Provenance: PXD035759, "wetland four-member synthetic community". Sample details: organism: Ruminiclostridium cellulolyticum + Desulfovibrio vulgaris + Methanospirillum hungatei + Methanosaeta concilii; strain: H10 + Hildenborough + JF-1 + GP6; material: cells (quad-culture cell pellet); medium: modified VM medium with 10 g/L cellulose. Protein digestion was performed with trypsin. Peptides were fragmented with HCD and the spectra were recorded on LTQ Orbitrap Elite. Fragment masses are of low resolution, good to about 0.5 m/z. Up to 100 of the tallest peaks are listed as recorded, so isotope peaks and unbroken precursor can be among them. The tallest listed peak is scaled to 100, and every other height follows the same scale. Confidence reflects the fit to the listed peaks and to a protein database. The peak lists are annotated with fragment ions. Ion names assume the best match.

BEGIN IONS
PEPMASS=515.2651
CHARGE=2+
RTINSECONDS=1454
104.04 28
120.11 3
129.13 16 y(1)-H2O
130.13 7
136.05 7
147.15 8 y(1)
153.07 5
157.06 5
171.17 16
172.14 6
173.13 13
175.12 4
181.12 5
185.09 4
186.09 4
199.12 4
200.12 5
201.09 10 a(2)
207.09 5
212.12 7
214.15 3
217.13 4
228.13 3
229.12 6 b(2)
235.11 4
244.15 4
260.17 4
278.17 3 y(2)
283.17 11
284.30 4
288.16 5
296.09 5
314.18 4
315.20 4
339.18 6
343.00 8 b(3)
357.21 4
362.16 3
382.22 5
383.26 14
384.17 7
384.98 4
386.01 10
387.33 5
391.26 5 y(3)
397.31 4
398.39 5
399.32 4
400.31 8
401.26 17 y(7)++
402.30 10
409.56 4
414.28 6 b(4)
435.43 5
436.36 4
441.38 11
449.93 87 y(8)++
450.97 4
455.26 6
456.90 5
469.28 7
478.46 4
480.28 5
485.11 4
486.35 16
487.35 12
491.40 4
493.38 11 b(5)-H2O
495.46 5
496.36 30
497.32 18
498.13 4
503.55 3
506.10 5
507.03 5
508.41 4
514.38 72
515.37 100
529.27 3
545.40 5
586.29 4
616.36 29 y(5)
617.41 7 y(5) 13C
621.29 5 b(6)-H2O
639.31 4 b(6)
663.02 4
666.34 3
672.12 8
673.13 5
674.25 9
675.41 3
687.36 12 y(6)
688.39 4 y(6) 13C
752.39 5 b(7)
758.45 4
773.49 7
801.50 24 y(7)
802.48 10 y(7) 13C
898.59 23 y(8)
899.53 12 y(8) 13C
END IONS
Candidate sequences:
* MPNAPQLMK | 99%
Chemical formula: C44H76N12O12S2 | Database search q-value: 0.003 | Taxon: Ruminiclostridium cellulolyticum | Neutral mass: 1028.516 Da